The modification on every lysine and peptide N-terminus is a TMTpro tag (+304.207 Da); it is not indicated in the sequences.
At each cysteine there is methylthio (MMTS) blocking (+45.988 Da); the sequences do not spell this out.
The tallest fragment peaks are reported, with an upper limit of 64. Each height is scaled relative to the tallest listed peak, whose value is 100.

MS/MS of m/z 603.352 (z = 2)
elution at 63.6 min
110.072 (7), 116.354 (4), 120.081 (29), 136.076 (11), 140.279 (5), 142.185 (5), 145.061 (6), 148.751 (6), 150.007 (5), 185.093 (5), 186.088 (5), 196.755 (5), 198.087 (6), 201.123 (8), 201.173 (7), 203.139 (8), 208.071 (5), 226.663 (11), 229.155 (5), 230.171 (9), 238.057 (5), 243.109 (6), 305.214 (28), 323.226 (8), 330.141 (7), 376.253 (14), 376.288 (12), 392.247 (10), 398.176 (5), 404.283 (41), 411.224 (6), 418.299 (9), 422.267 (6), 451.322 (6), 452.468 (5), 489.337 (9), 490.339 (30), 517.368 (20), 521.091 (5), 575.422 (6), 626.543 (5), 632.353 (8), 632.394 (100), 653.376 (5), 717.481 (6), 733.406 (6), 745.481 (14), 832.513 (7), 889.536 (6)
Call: VLDLSGNAL
How sure: 99%
Alternatives: nothing close
Modified residues: only the fixed ones; Formula: C47[13C]7H93N11[15N]2O17; Theoretical neutral mass: 1204.6988 Da; Share of listed intensity explained: 47%; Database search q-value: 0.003; Source protein: Leucine-rich repeat-containing protein 47 (LRRC47, Q8N1G4); Position in protein: 103-111; Measured neutral mass: 1204.689 Da; Order not fixed by the main ion series: A8-L9
Identified fragments:
110.072 (7) unknown, 116.354 (4) unknown, 120.081 (29) unknown, 136.076 (11) unknown, 140.279 (5) unknown, 142.185 (5) unknown, 145.061 (6) unknown, 148.751 (6) unknown, 150.007 (5) unknown, 185.093 (5) unknown, 186.088 (5) unknown, 196.755 (5) unknown, 198.087 (6) unknown, 201.123 (8) unknown, 201.173 (7) unknown, 203.139 (8) y2, 208.071 (5) unknown, 226.663 (11) unknown, 229.155 (5) unknown, 230.171 (9) unknown, 238.057 (5) unknown, 243.109 (6) internal GNA, 305.214 (28) cleaved tag, 323.226 (8) unknown, 330.141 (7) internal SGNA, 376.253 (14) unknown, 376.288 (12) a1, 392.247 (10) unknown, 398.176 (5) unknown, 404.283 (41) b1, 411.224 (6) unknown, 418.299 (9) unknown, 422.267 (6) unknown, 451.322 (6) unknown, 452.468 (5) unknown, 489.337 (9) unknown, 490.339 (30) unknown, 517.368 (20) b2, 521.091 (5) unknown, 575.422 (6) unknown, 626.543 (5) unknown, 632.353 (8) unknown, 632.394 (100) b3, 653.376 (5) unknown, 717.481 (6) a4, 733.406 (6) unknown, 745.481 (14) b4, 832.513 (7) b5, 889.536 (6) b6

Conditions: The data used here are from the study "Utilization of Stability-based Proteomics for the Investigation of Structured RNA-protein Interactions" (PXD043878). Material from Homo sapiens was analysed. Experimental condition: strain: LNCaP; material: nuclear lysate. The protease here was trypsin. Instrument = Orbitrap Exploris 480; fragmentation = HCD.